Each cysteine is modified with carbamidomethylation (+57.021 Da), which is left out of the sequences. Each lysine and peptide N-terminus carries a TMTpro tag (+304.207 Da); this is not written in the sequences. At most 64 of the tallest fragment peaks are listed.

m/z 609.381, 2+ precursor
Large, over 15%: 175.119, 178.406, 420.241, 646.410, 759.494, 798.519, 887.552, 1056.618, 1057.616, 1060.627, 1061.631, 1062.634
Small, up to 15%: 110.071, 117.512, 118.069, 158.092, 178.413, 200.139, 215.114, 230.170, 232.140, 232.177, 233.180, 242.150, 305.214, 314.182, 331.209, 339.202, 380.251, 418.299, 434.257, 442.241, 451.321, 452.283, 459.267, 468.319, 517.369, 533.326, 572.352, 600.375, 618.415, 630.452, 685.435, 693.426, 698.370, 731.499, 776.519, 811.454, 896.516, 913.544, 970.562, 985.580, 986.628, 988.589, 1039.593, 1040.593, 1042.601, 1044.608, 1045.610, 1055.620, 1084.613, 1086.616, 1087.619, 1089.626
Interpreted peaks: 175.119 -> y1 +R; 232.140 -> y2 +G; 331.209 -> y3 +V; 459.267 -> y4 +Q; 572.352 -> y5 +L; 685.435 -> y6 +L; 798.519 -> y7 +L; 420.241 -> b1 +D; 533.326 -> b2 +L; 646.410 -> b3 +L; 759.494 -> b4 +L; 887.552 -> b5 +Q; 986.628 -> b6 +V; 158.092 -> y1-NH3; 215.114 -> y2-NH3; 314.182 -> y3-NH3; 442.241 -> y4-NH3; 618.415 -> a3; 731.499 -> a4; 600.375 -> p-H2O++; 468.319 -> internal-LLLQ; 305.214 -> tag ion
Peptide call: DLLLQVGR (firm)
PTMs: only the fixed ones
Elemental formula: C48[13C]7H97N13[15N]2O15
Bonds covered: 7 of 7
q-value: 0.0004
Protein match: Wee1-like protein kinase (WEE1, P30291)
Residues: 405-412
Taxon: Homo sapiens
Precursor neutral mass: 1216.747 Da

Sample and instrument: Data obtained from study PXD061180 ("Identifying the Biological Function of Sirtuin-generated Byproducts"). Taxonomy: Homo sapiens. Sample details: strain: HCT116; material: cell lysate; extract: soluble fraction after 48-58 °C heat gradient; multiplexed treatments: water control, O-acetyl-ADP-ribose, ADP-ribose, nicotinamide, NAD, AMP (1 mM each). Enzyme used for proteolysis: trypsin. MS instrument: Orbitrap Fusion Lumos | fragmentation: HCD.